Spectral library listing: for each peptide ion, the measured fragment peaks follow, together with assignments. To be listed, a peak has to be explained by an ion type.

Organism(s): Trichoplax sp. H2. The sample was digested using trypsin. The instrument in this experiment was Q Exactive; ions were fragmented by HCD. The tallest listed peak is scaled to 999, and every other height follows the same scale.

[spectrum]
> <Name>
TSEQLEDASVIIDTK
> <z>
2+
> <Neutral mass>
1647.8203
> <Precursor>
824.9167
m/z  height  label
129.1019  200  y1-H2O
130.0862  126  y1-NH3
147.1120  217  y1
161.0908  92  a2
171.0756  513  b2-H2O
185.1645  370  VI-CO internal
189.0868  436  b2
199.0713  197  SE-H2O internal
213.1588  152  VI internal
217.0809  96  SE internal
229.1174  100  ID internal
240.0977  492  EQ-H2O internal
242.1498  141  QL internal
248.1599  914  y2
258.1075  553  EQ internal
300.1175  453  b3-H2O
318.1298  103  b3
327.1297  126  SEQ-H2O internal
345.1395  170  SEQ internal
363.1867  760  y3
428.1772  153  b4-H2O
446.1871  494  b4
476.2716  759  y4
542.2448  107  b5-NH3
559.2673  158  b5
589.3528  429  y5
688.4230  129  y6
775.4518  489  y7
846.4869  363  y8
961.5237  681  y9
1090.5626  999  y10
1203.6333  578  y11
Probability: 99%

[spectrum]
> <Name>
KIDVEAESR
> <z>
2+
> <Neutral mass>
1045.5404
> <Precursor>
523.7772
m/z  height  label
84.0449  20  imm(E-H2O)
84.0812  999  imm(K-NH3)
86.0968  181  imm(L/I)
101.1076  114  a1
102.0554  17  imm(E)
158.0923  24  y1-NH3
175.1185  107  y1
214.1916  24  a2
224.1761  52  b2-H2O
225.1594  48  b2-NH3
242.1859  100  b2
262.1506  251  y2
339.2015  16  b3-H2O
340.1870  19  b3-NH3
357.2093  79  b3
462.2290  111  y4
514.7714  23  precursor-H2O++
515.2647  143  precursor-NH3++
591.2711  164  y5
690.3409  215  y6
787.3559  15  y7-H2O
805.3665  590  y7
918.4530  306  y8
Probability: 99%

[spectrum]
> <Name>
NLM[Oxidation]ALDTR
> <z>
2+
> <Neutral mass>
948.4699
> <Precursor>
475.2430
m/z  height  label
74.0609  43  imm(T)
86.0969  999  imm(L/I)
87.0563  23  a1
88.0398  298  imm(D)
104.0532  24  imm(M)
175.1188  127  y1
200.1393  501  a2
228.1338  112  b2
276.1667  482  y2
311.1733  27  b3-CH4SO
375.1667  24  b3
391.2005  21  y3
418.2136  35  y7++
504.2748  84  y4
575.3161  185  y5
658.3482  118  y6-CH4SO
722.3489  100  y6
Probability: 99%

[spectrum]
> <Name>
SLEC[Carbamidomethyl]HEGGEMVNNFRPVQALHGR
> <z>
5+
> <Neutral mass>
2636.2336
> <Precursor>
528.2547
m/z  height  label
185.1272  90  AL internal
187.0701  56  EG internal
197.1278  49  PV internal
201.1216  294  b2
232.1384  65  y2
299.1699  65  VQA internal
318.1110  46  GEM internal
369.1982  272  y3
482.2781  184  y4
553.3159  192  y5
590.8337  199  y10++
647.8589  405  y11++
696.3642  299  y12-NH3++
704.8778  999  y12++
754.4136  364  y13++
819.9252  238  y14++
877.4958  61  y8
Probability: 99%